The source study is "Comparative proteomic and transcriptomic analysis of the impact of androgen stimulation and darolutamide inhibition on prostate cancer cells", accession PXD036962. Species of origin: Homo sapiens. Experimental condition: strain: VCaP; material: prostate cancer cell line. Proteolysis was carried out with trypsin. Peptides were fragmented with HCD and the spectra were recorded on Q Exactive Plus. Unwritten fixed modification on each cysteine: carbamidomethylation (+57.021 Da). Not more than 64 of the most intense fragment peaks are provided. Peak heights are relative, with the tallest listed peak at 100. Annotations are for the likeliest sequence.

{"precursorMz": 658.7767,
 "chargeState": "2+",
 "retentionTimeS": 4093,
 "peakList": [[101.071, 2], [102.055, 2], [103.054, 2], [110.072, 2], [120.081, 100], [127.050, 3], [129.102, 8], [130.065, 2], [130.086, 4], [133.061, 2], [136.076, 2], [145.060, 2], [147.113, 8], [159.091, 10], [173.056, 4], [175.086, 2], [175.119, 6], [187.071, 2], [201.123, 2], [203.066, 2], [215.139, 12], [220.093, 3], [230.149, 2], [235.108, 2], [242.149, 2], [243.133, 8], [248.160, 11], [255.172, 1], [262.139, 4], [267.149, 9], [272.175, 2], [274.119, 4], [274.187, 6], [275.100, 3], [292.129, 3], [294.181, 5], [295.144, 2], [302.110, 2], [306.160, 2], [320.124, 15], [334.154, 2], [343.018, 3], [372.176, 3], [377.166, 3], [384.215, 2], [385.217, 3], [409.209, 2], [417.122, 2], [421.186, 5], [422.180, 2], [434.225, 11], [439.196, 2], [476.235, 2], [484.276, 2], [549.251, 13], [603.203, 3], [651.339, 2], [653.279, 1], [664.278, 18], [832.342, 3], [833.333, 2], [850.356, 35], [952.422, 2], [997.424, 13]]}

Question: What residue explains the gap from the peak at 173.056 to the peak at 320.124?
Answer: The peaks are 147.068 apart, matching phenylalanine (F) with residue mass 147.068.

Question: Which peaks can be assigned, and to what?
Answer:
147.113 → y(1)
248.160 → y(2)
434.225 → y(4)
549.251 → y(5)
664.278 → y(6)
850.356 → y(7)
997.424 → y(8)
173.056 → b(2)
320.124 → b(3)
129.102 → y(1)-H2O
130.086 → y(1)-NH3
230.149 → y(2)-H2O
832.342 → y(7)-H2O
833.333 → y(7)-NH3
302.110 → b(3)-H2O
145.060 → a(2)
292.129 → a(3)
187.071 → internal GE
267.149 → internal FF-CO
295.144 → internal FF
306.160 → internal FW-CO
334.154 → internal FW
417.122 → internal DDGE
102.055 → immonium E
120.081 → immonium F
159.091 → immonium W

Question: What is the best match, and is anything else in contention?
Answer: GDFFWDDGETK, near certain

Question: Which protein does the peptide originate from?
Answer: Sucrase-isomaltase, intestinal (SI, P14410), residues 828 to 838.

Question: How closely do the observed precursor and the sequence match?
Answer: theoretical_mz=658.7751; error=+2.4 ppm.

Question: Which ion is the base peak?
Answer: Identity of m/z 120.081: immonium F - the immonium ion of phenylalanine.